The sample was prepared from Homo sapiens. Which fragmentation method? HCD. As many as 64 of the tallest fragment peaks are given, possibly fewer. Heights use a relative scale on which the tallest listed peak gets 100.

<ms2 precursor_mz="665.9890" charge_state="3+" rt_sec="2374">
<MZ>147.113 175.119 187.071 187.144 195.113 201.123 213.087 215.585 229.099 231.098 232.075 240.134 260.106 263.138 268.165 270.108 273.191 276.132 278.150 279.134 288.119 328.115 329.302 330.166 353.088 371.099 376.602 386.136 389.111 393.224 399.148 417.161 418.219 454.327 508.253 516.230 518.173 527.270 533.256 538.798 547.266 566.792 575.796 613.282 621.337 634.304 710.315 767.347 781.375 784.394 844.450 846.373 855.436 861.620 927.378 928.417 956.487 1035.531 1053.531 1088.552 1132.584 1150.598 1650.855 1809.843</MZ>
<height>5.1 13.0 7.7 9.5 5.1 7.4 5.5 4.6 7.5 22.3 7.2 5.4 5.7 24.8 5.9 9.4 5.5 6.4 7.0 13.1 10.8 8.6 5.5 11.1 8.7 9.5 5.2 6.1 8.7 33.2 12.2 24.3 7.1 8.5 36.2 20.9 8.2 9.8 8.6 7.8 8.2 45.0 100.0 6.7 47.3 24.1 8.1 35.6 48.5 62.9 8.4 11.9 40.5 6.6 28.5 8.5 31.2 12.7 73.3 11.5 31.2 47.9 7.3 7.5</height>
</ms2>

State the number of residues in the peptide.
18 residues.

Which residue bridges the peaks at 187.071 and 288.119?
Observed 101.048, residue mass 101.048, matched to threonine (T).

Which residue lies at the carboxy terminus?
Arginine [R].

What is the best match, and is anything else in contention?
ADTEVVC[Carbamidomethyl]APPTAYIDFAR [99%]

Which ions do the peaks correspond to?
175.12	y1
187.07	b2
195.11	int PP
213.09	int TE-H2O
231.10	int TE
232.08	int C[Carbamidomethyl]A
260.11	int VC[Carbamidomethyl]
270.11	b3-H2O
288.12	b3
330.17	int TEV
393.22	y3
399.15	b4-H2O
417.16	b4
508.25	y4
516.23	b5
527.27	y9++
566.79	y10-H2O++
575.80	y10++
621.34	y5
784.39	y6
846.37	b8
855.44	y7
956.49	y8
1035.53	y9-H2O
1053.53	y9
1132.58	y10-H2O
1150.60	y10
Probably mixed in: C[Carbamidomethyl]LEC[Carbamidomethyl]GYEGWR (2+, m/z 665.27): y3 418.22, y4 547.27, y6 767.35, y7 927.38